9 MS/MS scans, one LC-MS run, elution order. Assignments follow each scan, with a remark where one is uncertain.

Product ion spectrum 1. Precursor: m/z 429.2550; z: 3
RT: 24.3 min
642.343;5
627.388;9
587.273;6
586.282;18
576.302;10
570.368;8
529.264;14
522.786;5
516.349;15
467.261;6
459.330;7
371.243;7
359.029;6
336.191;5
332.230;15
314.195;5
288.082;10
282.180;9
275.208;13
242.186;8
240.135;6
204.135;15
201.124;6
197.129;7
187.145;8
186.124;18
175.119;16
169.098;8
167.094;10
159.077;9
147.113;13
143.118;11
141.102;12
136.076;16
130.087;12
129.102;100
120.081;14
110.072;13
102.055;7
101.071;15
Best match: LKGDDLQAIK(+57.02)K (confidence 0.35) / LKGDD(+57.02)LQAIKK (confidence 0.20) / LKGD(+57.02)DLQAIKK (confidence 0.20)
Neutral mass: 1284.743 Da
Assignments for the first candidate:
* 101.071 = immonium Q
* 129.102 = y(1)-H2O
* 130.087 = y(1)-NH3
* 141.102 = b(3)-H2O 2+
* 147.113 = y(1)
* 242.186 = b(2)
* 282.180 = b(3)-NH3
* 288.082 = int GDD
* 314.195 = y(5)-NH3 2+
* 332.230 = y(2)
* 516.349 = y(4)
* 522.786 = y(9) 2+
* 529.264 = b(5)
* 627.388 = y(5)-NH3
* 642.343 = b(6)

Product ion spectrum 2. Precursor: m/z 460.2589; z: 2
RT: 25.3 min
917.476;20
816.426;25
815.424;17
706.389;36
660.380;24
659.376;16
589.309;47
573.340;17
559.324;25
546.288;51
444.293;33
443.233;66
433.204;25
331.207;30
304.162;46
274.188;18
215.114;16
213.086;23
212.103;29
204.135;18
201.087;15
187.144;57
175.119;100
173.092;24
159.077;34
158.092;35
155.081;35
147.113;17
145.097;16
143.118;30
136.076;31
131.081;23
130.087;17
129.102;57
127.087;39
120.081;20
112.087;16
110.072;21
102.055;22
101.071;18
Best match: (+57.02)-RFVEVGR (confidence 0.90)
Error: -0.3 ppm
Neutral mass: 918.503 Da
Residues whose order the peaks leave open: V3-E4, V5-G6
Assignments:
* 102.055 = immonium E
* 112.087 = immonium R-NH3
* 120.081 = immonium F
* 158.092 = y(1)-NH3
* 175.119 = y(1)
* 215.114 = y(2)-NH3
* 331.207 = y(3)
* 559.324 = y(5)
* 589.309 = b(4)
* 706.389 = y(6)

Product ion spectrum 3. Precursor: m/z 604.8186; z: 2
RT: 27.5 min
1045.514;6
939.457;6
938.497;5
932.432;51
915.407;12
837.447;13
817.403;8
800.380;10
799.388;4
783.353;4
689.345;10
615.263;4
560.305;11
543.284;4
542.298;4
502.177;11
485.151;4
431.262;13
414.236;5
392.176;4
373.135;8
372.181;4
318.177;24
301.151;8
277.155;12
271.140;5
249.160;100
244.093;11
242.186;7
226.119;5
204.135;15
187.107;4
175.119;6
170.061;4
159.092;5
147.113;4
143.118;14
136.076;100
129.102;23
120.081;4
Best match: (+57.02)-VNTPTTTVYR (confidence 0.40)
Neutral mass: 1207.623 Da
Assignments:
* 129.102 = a(1)
* 136.076 = immonium Y
* 175.119 = y(1)
* 271.140 = b(2)
* 837.447 = y(7)
* 938.497 = y(8)

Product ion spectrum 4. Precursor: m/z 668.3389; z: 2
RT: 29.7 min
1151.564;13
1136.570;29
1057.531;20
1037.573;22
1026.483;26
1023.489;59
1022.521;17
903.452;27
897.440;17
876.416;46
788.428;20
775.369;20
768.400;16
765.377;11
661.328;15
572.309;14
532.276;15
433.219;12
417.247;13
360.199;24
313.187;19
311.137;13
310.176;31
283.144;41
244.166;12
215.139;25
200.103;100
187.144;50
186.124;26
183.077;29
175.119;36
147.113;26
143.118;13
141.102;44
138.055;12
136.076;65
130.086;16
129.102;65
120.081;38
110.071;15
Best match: AQIFTNSVDNAR (confidence 0.75)
Neutral mass: 1334.663 Da
Assignments:
* 120.081 = immonium F
* 175.119 = y(1)
* 183.077 = b(2)-NH3
* 200.103 = b(2)
* 313.187 = b(3)
* 360.199 = y(3)
* 661.328 = y(6)
* 775.369 = y(7)
* 876.416 = y(8)
* 1023.489 = y(9)
* 1136.570 = y(10)

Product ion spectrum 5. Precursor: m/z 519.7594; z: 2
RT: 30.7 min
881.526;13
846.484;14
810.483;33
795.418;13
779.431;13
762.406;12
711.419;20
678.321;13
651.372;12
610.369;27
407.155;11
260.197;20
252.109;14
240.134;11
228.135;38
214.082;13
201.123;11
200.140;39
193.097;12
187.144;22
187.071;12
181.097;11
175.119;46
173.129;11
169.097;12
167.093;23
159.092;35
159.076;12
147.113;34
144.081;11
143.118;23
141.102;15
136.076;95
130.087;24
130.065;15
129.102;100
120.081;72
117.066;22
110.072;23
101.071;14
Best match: (+57.02)-SDQDYILK (confidence 0.45) / SD(+57.02)QDYILK (confidence 0.30)
Neutral mass: 1037.504 Da
Assignments for the first candidate:
* 101.071 = immonium Q
* 117.066 = a(1)
* 129.102 = y(1)-H2O
* 130.087 = y(1)-NH3
* 136.076 = immonium Y
* 147.113 = y(1)
* 260.197 = y(2)
* 407.155 = int QDY
* 651.372 = y(5)
* 762.406 = y(6)-NH3
* 779.431 = y(6)

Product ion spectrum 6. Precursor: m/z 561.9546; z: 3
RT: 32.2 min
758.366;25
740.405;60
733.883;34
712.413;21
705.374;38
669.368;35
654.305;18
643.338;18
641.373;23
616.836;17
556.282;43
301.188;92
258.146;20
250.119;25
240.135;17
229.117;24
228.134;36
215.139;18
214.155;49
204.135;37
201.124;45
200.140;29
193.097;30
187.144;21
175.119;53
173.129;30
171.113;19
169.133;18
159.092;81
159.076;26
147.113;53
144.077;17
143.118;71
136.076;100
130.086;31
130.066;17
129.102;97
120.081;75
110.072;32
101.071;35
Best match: NRPTSIAWDGLD(+57.02)PGK (confidence 0.70)
Neutral mass: 1682.842 Da
Assignments:
* 129.102 = y(1)-H2O
* 130.086 = y(1)-NH3
* 147.113 = y(1)
* 159.092 = immonium W
* 204.135 = y(2)
* 301.188 = y(3)
* 556.282 = b(5)
* 641.373 = a(6)
* 643.338 = y(6)
* 669.368 = b(6)
* 712.413 = a(7)
* 740.405 = b(7)
* 758.366 = y(7)

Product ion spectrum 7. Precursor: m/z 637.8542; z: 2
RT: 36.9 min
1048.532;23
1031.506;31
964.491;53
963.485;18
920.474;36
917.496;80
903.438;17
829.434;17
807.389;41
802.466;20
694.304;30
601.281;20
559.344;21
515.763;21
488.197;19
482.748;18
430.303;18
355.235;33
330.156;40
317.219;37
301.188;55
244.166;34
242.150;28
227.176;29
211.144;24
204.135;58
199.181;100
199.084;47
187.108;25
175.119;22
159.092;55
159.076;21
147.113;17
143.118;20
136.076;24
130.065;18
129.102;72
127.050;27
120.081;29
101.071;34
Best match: IIQLLDD(+57.02)YPK (confidence 0.35) / IIQLLD(+57.02)DYPK (confidence 0.30) / IIQLLDDYPK(+57.02) (confidence 0.05)
Neutral mass: 1273.694 Da
Assignments for the first candidate:
* 101.071 = immonium Q
* 129.102 = y(1)-H2O
* 136.076 = immonium Y
* 147.113 = y(1)
* 199.181 = a(2)
* 227.176 = b(2)
* 244.166 = y(2)
* 355.235 = b(3)
* 515.763 = y(8)-H2O 2+
* 694.304 = y(5)
* 807.389 = y(6)
* 903.438 = y(7)-NH3
* 920.474 = y(7)
* 1031.506 = y(8)-NH3
* 1048.532 = y(8)

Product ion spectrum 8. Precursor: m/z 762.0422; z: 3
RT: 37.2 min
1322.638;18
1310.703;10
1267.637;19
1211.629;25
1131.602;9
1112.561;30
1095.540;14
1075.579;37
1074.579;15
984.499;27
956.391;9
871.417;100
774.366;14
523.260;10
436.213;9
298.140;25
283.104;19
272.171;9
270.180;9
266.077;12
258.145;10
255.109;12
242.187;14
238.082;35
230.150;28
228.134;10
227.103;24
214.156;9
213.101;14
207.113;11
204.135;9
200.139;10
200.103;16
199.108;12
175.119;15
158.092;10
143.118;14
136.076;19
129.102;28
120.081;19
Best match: (+57.02)-QNPEAFTEVVQLPNHFSNR (confidence 0.35)
Neutral mass: 2283.105 Da
Assignments:
* 120.081 = immonium F
* 158.092 = a(1)
* 175.119 = y(1)
* 199.108 = int PE-CO
* 200.139 = int VQ-CO
* 227.103 = int PE
* 228.134 = int VQ
* 283.104 = b(2)-NH3
* 298.140 = int PEA
* 436.213 = y(7) 2+
* 523.260 = y(4)
* 774.366 = y(6)
* 871.417 = y(7)
* 984.499 = y(8)
* 1095.540 = y(9)-NH3
* 1112.561 = y(9)
* 1211.629 = y(10)
* 1310.703 = y(11)

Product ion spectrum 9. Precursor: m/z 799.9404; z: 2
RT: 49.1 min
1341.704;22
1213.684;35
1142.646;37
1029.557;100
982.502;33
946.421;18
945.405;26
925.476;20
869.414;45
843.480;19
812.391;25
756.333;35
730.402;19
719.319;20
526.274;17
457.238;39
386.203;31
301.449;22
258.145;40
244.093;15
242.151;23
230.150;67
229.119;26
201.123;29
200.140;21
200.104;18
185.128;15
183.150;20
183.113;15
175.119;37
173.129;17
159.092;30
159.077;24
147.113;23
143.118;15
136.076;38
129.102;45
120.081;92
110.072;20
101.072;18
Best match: (+57.02)-SLQALGEIIEAELR (confidence 0.65)
Neutral mass: 1597.866 Da
Assignments:
* 101.072 = immonium Q
* 175.119 = y(1)
* 230.150 = a(2)
* 242.151 = int ALG
* 258.145 = b(2)
* 386.203 = b(3)
* 457.238 = b(4)
* 730.402 = y(6)
* 843.480 = y(7)
* 1029.557 = y(9)
* 1142.646 = y(10)
* 1213.684 = y(11)

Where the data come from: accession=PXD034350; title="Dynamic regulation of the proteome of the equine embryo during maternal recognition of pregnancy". The sample derives from Equus caballus. Embryo samples concentrated on 10K Amicon filters, short SDS-PAGE, in-gel reduction, alkylation, LysC and trypsin digestion; nano-LC on a 50 cm C18 EasySpray column coupled to a Q Exactive HF-X, data-dependent acquisition, MaxQuant analysis. Recorded for this sample: material: embryo (conceptus). The proteins were cleaved with trypsin. Note that fragmentation was by HCD.